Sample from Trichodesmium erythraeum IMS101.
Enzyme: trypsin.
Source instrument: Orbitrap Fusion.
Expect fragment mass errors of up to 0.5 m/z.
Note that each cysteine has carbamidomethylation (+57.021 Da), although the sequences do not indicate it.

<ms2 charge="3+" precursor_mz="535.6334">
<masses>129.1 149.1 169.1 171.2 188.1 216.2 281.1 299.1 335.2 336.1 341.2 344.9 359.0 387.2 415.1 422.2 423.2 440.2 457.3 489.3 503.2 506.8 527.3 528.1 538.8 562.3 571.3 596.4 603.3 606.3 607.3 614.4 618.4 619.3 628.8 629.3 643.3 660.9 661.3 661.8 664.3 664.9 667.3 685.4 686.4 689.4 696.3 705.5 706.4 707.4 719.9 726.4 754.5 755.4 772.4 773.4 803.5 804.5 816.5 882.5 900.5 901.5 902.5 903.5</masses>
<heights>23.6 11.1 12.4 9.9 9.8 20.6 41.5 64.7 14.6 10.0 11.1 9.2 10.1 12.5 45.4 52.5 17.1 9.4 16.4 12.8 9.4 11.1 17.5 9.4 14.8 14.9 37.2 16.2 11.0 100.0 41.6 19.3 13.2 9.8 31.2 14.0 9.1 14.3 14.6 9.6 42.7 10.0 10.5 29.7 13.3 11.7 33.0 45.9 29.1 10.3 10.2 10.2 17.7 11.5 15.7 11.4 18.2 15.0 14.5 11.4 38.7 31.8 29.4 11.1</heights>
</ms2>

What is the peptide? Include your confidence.
  KVLGESASQVAISSTK	0.99

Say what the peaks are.
129.1 y1-H2O; 171.2 b3²⁺; 335.2 y3; 341.2 b3; 387.2 b8²⁺; 422.2 y4; 423.2 y4+i; 527.3 b5; 596.4 b6-H2O; 606.3 y6; 607.3 y6+i; 614.4 b6; 685.4 b7; 686.4 b7+i; 689.4 y14²⁺; 705.5 y7; 754.5 b8-H2O; 772.4 b8; 816.5 y8-NH3; 882.5 b9-H2O; 900.5 b9

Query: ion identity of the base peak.
m/z 606.3 is assigned as y6, that is, the last 6 residues (AISSTK), charge 1+.

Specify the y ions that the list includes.
y3, y4, y6, y7 and y14.

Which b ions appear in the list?
b3, b5, b6, b7, b8 and b9.